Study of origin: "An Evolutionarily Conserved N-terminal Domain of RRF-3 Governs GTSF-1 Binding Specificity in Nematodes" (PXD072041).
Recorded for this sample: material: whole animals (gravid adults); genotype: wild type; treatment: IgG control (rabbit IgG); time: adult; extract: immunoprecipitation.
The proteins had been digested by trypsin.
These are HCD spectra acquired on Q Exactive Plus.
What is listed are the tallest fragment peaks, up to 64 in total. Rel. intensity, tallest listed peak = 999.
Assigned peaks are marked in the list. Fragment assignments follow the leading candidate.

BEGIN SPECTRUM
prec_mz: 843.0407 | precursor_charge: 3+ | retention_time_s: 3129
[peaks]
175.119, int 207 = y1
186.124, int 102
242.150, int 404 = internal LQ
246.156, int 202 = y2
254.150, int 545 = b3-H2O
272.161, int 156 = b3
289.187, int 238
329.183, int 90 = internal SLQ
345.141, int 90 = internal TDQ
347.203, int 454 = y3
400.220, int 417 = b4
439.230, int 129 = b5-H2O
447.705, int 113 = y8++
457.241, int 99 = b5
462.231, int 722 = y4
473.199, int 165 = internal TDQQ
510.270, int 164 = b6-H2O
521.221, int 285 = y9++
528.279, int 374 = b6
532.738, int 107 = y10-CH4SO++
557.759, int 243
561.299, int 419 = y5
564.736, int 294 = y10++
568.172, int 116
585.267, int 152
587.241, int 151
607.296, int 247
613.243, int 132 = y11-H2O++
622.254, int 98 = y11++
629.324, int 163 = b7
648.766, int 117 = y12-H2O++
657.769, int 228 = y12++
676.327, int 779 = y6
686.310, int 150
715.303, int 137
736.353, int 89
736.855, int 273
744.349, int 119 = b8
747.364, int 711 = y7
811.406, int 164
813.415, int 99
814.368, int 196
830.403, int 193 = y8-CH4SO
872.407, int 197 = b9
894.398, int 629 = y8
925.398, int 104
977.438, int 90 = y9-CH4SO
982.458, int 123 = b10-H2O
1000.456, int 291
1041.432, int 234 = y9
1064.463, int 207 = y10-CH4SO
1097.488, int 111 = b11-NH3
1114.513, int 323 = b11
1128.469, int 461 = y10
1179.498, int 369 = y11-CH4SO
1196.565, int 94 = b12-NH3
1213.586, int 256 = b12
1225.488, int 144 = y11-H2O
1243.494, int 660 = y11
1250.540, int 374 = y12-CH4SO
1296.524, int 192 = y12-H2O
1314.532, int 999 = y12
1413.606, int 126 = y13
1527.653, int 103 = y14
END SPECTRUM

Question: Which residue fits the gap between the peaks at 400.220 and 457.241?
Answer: Between the peaks lies a gap of 57.021, matching glycine (G), for which the residue mass is 57.021.

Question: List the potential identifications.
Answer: ASLQGATDQQNVADSM(ox)M(ox)ADVDTAR
Match probability: 0.99

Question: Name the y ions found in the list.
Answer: y1, y2, y3, y4, y5, y6, y7, y8, y9, y10, y11, y12, y13 and y14.

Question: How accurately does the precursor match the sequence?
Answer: The deviation from the calculated m/z of 843.0394 is +1.6 ppm.